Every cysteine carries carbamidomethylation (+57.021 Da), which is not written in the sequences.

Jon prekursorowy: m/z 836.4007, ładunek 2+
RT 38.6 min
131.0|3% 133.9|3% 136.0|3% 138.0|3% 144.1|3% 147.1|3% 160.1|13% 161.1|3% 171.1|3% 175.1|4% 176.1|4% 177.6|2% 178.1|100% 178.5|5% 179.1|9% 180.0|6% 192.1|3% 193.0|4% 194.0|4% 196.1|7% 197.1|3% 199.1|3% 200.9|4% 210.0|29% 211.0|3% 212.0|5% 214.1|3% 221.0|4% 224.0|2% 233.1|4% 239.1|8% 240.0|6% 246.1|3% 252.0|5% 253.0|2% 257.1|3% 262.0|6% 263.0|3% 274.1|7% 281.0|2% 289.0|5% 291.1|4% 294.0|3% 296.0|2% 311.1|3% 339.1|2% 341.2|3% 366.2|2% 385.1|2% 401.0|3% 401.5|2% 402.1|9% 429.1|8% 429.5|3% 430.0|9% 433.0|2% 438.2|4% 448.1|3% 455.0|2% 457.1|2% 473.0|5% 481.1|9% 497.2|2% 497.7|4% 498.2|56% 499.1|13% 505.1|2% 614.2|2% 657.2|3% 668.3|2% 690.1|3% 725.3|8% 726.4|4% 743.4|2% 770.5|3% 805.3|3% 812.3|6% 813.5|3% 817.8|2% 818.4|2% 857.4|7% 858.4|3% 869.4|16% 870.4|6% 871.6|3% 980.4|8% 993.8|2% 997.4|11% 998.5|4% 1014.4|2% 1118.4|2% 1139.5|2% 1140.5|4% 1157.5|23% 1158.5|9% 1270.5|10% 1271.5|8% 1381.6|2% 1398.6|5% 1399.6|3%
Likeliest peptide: LCQLCQGSGGIPPER
Confidence in the match: 0.99
Other possibilities: nothing close
Modifications: only the fixed ones; Formula: C68H114N22O23S2; Theoretical neutral mass: 1670.7869 Da; Precursor error: -0.0 ppm; Cleavages seen: 10 of 14; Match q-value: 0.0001; Precursor neutral mass: 1670.787 Da
Annotated peaks: 498.2 (y_4), 1157.5 (y_11), 869.4 (y_9), 499.1 (y_4 M+1), 997.4 (y_10), 1270.5 (y_12), 1158.5 (y_11 M+1), 402.1 (b_3), 481.1 (y_4-NH3), 725.3 (y_7), 980.4 (y_10-NH3), 274.1 (b_2), 812.3 (y_8), 870.4 (y_9 M+1), 1398.6 (y_13), 175.1 (y_1), 998.5 (y_10 M+1), 1140.5 (y_11-NH3), 726.4 (y_7 M+1), 246.1 (a_2), 813.5 (y_8 M+1), 657.2 (b_5-H2O), 1399.6 (y_13 M+1), 668.3 (y_6), 497.2 (b_4-H2O), 1381.6 (y_13-NH3), 1139.5 (y_11-H2O), 385.1 (b_3-NH3)

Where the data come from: Digested with trypsin. Which fragmentation method? HCD. Fragment m/z values are accurate only to about 0.5.